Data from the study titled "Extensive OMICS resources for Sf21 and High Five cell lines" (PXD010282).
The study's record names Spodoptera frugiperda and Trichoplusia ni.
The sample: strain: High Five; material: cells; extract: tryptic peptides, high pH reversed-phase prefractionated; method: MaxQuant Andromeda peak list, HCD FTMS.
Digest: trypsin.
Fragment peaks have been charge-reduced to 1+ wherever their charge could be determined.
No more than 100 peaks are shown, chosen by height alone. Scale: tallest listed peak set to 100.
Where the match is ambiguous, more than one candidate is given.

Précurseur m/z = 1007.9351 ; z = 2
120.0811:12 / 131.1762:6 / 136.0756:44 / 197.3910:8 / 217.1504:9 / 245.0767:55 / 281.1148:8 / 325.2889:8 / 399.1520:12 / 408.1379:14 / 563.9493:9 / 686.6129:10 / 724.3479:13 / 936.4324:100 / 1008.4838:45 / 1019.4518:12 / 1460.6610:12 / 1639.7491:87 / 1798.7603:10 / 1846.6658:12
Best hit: DEYFTYLM[Oxidation]PDGELYDK
Match confidence: 0.90
Close rivals: none in contention
PTMs: oxidation on M8 | Elemental formula: C92H127N17O32S | Calculated monoisotopic mass: 2013.8554 Da | Precursor error: +0.1 ppm | Intensity explained: 54% | Bond coverage: 5 of 15 | Organism: Trichoplusia ni | Precursor neutral mass: 2013.856 Da | Order not fixed by the main ion series: D1-E2, T5-M8, P9-D10, G11-K16
Ions assigned: 120.0811 imm F, 136.0756 imm Y, 245.0767 b2, 399.1520 int(PDGE), 408.1379 b3, 724.3479 y6, 936.4324 y8, 1460.6610 y12